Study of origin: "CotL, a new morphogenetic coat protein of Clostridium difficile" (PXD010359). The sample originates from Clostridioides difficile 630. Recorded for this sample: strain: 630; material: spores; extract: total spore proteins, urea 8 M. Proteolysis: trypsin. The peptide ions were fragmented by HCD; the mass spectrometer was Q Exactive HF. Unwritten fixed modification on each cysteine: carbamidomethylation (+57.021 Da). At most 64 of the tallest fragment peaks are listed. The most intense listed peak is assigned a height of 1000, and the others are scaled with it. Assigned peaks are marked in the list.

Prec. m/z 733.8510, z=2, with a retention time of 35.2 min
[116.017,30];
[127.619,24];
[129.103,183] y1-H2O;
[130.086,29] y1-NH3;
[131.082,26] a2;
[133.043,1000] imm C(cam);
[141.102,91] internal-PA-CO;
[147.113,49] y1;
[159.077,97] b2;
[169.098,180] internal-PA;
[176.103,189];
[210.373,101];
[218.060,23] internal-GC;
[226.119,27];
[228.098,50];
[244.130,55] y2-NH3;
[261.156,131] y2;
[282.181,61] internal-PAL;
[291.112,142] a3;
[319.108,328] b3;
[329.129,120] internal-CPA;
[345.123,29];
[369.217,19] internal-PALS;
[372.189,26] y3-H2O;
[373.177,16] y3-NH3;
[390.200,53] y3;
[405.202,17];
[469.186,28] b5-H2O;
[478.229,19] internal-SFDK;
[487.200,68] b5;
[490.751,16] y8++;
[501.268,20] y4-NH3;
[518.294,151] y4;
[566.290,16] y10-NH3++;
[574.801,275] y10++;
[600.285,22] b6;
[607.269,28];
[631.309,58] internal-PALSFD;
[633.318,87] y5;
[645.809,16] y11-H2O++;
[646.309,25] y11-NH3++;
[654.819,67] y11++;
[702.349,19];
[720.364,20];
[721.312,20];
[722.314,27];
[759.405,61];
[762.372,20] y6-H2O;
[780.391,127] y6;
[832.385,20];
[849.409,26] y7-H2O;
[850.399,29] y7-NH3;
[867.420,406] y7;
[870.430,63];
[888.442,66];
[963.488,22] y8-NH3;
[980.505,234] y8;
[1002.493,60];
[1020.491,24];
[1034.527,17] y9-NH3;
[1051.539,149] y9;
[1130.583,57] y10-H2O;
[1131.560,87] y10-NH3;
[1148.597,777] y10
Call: TGCPALSFDKENK
Confidence: 99%
Modifications: only the fixed ones
Elemental formula: C62H99N17O22S
Matched intensity: 86%
Bonds covered: 11 of 12
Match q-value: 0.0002